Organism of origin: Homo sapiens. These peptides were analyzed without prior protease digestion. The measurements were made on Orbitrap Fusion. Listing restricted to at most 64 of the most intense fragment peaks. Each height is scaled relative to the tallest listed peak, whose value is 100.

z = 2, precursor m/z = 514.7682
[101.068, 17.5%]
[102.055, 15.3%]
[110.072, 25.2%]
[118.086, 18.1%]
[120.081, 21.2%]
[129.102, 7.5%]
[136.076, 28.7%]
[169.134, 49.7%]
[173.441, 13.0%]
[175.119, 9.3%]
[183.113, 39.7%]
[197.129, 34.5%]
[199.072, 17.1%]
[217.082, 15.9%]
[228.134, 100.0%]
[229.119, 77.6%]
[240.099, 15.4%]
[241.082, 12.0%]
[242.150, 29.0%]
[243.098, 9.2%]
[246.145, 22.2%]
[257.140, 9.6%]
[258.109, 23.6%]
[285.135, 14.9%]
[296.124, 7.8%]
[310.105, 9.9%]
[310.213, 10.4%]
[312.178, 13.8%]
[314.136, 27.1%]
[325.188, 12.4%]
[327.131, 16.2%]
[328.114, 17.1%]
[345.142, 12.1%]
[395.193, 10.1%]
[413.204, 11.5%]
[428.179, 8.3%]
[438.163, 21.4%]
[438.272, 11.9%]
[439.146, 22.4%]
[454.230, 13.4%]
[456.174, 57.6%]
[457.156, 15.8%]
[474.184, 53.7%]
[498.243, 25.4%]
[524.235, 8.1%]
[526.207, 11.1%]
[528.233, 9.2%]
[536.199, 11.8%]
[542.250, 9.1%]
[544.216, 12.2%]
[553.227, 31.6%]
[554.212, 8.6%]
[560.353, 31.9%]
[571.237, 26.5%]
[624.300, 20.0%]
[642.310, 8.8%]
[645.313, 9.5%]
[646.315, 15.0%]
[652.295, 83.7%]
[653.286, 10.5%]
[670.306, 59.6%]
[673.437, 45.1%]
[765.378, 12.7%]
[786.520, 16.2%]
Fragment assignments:
y1 +V	118.086
y2 +Q	246.145
b2 +QE	258.109
b3 +S	345.142
b4 +E	474.184
b5 +P	571.237
b6 +V	670.306
y2-H2O	228.134
y2-NH3	229.119
b2-H2O	240.099
b2-NH3	241.082
b3-H2O	327.131
b3-NH3	328.114
b4-H2O	456.174
b4-NH3	457.156
b5-H2O	553.227
b5-NH3	554.212
b6-H2O	652.295
b7-H2O	765.378
a6	642.310
internal-SEP-H2O	296.124
internal-PVI	310.213
internal-SEP	314.136
internal-SEPV	413.204
internal-PVIQ	438.272
immonium E	102.055
Sequence: QESEPVIQV
Match confidence: 99%
Mods: none
Mass error: +3.2 ppm
Matched intensity: 52%
Backbone bonds with an ion: 7 of 8
Measured neutral mass: 1027.522 Da